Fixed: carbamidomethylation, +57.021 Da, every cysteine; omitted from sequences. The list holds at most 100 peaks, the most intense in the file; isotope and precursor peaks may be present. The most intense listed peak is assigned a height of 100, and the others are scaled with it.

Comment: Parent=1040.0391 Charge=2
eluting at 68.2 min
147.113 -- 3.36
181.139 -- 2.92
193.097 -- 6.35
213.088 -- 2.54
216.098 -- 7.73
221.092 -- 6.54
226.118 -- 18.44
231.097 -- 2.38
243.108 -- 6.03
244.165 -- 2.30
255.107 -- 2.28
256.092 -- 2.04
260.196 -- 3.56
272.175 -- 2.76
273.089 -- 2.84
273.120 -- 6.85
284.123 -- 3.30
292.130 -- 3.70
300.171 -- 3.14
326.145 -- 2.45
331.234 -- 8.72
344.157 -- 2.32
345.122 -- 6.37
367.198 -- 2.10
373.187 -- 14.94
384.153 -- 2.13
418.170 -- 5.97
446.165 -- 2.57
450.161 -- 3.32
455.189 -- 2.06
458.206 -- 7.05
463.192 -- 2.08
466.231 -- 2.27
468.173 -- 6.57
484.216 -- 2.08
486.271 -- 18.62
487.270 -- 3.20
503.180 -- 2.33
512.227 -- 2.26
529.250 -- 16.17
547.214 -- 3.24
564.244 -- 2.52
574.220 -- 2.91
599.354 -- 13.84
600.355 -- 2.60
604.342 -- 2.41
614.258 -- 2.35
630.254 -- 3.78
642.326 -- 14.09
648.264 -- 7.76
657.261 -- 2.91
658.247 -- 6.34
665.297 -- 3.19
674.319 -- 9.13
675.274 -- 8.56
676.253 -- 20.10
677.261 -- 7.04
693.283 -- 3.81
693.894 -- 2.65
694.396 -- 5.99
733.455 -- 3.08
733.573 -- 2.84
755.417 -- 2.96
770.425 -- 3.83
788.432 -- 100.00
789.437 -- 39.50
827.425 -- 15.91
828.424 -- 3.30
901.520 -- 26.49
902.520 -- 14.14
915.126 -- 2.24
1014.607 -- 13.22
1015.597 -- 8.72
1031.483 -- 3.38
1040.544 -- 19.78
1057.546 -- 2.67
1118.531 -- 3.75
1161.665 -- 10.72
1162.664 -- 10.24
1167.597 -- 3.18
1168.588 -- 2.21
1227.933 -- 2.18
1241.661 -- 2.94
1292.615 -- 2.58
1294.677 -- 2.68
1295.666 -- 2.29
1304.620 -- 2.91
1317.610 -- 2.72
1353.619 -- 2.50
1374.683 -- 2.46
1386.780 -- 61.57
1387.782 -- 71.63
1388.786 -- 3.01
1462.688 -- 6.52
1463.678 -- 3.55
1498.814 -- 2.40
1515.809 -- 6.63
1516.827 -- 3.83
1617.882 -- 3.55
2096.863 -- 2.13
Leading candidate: GYAGNTEPQFIIPSCIAIK (confidence 99%)
Precursor mass error: +6.2 ppm | Intensity explained: 72% | Source protein: Actin-related protein 3 (ACTR3, P61158) | Position in protein: 20-38 | Neutral mass: 2078.064 Da | Stretches of unproven order: G1-Y2, G4-N5, P8-Q9, P13-S14, C15-I16
Peak labels: y1 147.113, y2 260.196, y3 331.234, y5 604.342, y7 788.432, y8 901.520, y9 1014.607, y10 1161.665, y12 1386.780, y12^2+ 693.894, y13 1515.809, b2 221.092, b3 292.130, b5 463.192, b6 564.244, b7 693.283, y7-H2O 770.425, y13-NH3 1498.814, b5-NH3 446.165, b6-NH3 547.214, b7-H2O 675.274, b7-NH3 676.253, a2 193.097, int. TE-H2O 213.088, int. NT 216.098, int. PQ 226.118, int. TE 231.097, int. AGN 243.108, int. GNT-H2O 255.107, int. GNT 273.120, int. AGNT 344.157, int. PSC 345.122, int. PQF 373.187, int. IPSC 458.206, int. PQFI 486.271, int. PQFII 599.354, int. PSCIAI 642.326, int. PQFI M+1 487.270, int. PQFII M+1 600.355, b7-NH3 M+1 677.261, y7 M+1 789.437, y8 M+1 902.520, y10 M+1 1162.664, y12 M+1 1387.782, y12 M+2 1388.786

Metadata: Organism of origin: Homo sapiens. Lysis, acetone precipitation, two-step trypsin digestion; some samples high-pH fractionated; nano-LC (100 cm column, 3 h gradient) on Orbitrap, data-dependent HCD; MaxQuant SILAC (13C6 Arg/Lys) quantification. The data were collected using HCD fragmentation.